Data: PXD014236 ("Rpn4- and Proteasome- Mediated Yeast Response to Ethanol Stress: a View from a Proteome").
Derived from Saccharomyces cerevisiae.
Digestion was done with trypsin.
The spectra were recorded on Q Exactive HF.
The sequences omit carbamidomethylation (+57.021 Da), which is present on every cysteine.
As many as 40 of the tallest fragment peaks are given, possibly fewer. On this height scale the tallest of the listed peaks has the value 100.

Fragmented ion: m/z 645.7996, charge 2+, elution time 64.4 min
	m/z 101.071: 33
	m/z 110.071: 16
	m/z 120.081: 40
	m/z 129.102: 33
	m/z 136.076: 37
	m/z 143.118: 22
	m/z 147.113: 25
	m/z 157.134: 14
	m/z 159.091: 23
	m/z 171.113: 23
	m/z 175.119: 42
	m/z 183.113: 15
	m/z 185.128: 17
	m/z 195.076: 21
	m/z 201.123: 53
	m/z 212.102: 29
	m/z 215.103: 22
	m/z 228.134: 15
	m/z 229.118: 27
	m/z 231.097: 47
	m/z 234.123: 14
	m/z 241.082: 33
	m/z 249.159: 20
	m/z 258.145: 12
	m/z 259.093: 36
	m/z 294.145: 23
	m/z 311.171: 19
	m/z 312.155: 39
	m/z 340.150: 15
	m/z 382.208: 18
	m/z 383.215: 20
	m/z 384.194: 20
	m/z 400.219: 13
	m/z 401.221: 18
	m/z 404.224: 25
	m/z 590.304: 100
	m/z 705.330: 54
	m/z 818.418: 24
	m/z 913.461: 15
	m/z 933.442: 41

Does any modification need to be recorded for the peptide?
No.

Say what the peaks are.
175.12 -> y1 | 404.22 -> y4 | 590.30 -> y5 | 705.33 -> y6 | 818.42 -> y7 | 933.44 -> y8 | 259.09 -> b2 | 241.08 -> b2-H2O | 340.15 -> b3-H2O | 231.10 -> a2 | 159.09 -> imm(W)

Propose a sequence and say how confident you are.
EEVDIDWSAAR
Certainty: 0.99

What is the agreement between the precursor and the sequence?
With a calculated m/z of 645.8017, the error comes to -3.2 ppm.

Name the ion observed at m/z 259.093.
m/z 259.093 is due to b2, that is, the first 2 residues (EE), charge 1+.